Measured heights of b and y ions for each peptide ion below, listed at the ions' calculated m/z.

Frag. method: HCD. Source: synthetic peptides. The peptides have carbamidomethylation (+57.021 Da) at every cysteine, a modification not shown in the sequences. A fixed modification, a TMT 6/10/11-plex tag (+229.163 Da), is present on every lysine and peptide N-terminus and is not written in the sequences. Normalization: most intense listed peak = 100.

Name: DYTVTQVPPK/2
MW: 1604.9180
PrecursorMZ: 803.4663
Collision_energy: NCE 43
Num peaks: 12
345.197 55 b1
376.276 100 y1
473.328 64 y2
508.260 34 b2
570.381 87 y3
609.308 60 b3
669.450 6 y4
708.377 35 b4
809.424 26 b5
898.556 2 y6
937.483 31 b6
1036.551 7 b7

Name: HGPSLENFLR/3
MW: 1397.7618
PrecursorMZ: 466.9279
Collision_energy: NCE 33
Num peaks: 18
175.119 44 y1
184.118 15 b1++
212.629 25 b2++
261.155 15 b3++
288.203 16 y2
304.671 100 b4++
361.213 11 b5++
367.229 57 b1
424.251 92 b2
425.735 13 b6++
435.271 25 y3
482.756 7 b7++
549.314 91 y4
608.335 42 b4
678.357 92 y5
721.419 10 b5
791.441 42 y6
878.473 46 y7

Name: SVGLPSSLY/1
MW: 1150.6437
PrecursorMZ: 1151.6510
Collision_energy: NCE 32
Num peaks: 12
295.165 1 y2
317.202 16 b1
416.271 19 b2
473.292 80 b3
566.282 15 y5
586.376 100 b4
679.366 2 y6
683.429 4 b5
770.461 11 b6
835.456 1 y8
857.493 20 b7
970.577 13 b8

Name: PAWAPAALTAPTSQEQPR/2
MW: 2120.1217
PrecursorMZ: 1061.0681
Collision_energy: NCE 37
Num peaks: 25
175.119 6 y1
272.172 14 y2
327.223 2 b1
398.260 100 b2
400.230 18 y3
529.273 3 y4
584.339 97 b3
655.377 71 b4
744.363 3 y6
752.429 3 b5
823.466 9 b6
845.411 1 y7
894.503 11 b7
942.464 13 y8
1007.588 5 b8
1013.501 7 y9
1108.635 6 b9
1114.549 8 y10
1179.672 5 b10
1227.633 4 y11
1298.670 4 y12
1369.707 3 y13
1466.760 33 y14
1537.797 12 y15
1723.876 3 y16